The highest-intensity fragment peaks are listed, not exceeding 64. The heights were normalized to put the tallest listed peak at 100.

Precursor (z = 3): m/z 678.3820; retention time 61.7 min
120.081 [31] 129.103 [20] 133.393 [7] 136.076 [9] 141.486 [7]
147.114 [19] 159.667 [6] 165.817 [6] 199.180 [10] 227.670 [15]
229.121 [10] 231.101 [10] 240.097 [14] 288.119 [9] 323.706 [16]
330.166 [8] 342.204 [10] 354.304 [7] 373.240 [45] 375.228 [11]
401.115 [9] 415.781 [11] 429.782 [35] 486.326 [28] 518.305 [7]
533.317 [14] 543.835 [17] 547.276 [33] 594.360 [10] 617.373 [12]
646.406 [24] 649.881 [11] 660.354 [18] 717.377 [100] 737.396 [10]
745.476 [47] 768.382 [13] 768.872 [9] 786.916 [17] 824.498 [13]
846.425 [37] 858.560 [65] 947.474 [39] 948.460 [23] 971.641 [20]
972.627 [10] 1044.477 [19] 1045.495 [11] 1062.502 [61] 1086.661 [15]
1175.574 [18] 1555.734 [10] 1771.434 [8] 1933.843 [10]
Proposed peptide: KPGHILVLLDTEGLGDVEK, probability 99%
Formula: C91H153N23O29; Calculated mass: 2032.1205 Da; Error: +1.8 ppm; Explained intensity: 72%; Backbone bonds with an ion: 12 of 18; Observed mass: 2032.124 Da
Matched peaks: 717.377 is y7; 858.560 is b8; 1062.502 is y10; 745.476 is b7; 373.240 is b7^2; 947.474 is y9; 846.425 is y8; 429.782 is b8^2; 547.276 is y5; 486.326 is b9^2; 646.406 is b6; 971.641 is b9; 129.103 is y1-H2O; 1044.477 is y10-H2O; 147.114 is y1; 660.354 is y6; 1175.574 is y11; 543.835 is b10^2; 323.706 is b6^2; 1086.661 is b10; 533.317 is b5; 649.881 is b12-H2O^2; 375.228 is y3; 594.360 is b11^2; 342.204 is internal-LLD; 229.121 is internal-LD; 288.119 is internal-TEG; 330.166 is internal-LDT

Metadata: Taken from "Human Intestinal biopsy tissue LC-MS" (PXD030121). Species of origin: Homo sapiens. Conditions of this sample: material: colon biopsy tissue; clinical group: severe ulcerative colitis; treatment: none (no infliximab history). The proteins were cleaved with trypsin. Mass spectrometer: Orbitrap Exploris 480. Fragmentation method: HCD.